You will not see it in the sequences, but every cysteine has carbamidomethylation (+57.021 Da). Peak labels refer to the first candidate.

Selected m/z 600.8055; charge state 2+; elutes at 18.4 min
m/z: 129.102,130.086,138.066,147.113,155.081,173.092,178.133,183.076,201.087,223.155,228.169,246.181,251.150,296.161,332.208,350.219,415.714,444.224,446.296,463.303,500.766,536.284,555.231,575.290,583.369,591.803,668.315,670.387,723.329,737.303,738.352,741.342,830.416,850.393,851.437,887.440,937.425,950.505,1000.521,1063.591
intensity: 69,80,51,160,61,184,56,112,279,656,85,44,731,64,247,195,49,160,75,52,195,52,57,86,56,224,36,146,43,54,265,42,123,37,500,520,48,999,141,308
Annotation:
- y_1-H2O, 129.102
- y_1-NH3, 130.086
- y_1, 147.113
- a_2, 173.092
- b_2-H2O, 183.076
- b_2, 201.087
- y_2-H2O, 228.169
- y_2, 246.181
- b_3-H2O, 296.161
- y_7²⁺, 415.714
- y_8²⁺, 444.224
- y_4, 446.296
- y_9²⁺, 500.766
- y_10²⁺, 536.284
- prec-H2O²⁺, 591.803
- y_6, 670.387
- b_7-H2O, 737.303
- y_7, 830.416
- b_8-H2O, 850.393
- y_8, 887.440
- b_9-H2O, 937.425
- y_9, 1000.521
Match: EALGCSHLSVK, 0.99
Monoisotopic mass: 1199.5969 Da
Error: -0.3 ppm
Bonds covered: 8 of 10
Residues whose order the peaks leave open: S6-H7, L8-S9
Probable co-eluting peptide: HLVIYTNQGR (2+), giving b_2 251.150, b_3 350.219, b_4 463.303, y_5 575.290, y_6 738.352, y_7 851.437, y_8 950.505, y_9 1063.591

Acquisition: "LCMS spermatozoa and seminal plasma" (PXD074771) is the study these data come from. The sample comes from Equus caballus. The sample: material: seminal plasma. Protease for the digest: trypsin. Fragmentation by HCD; spectra measured on Q Exactive HF.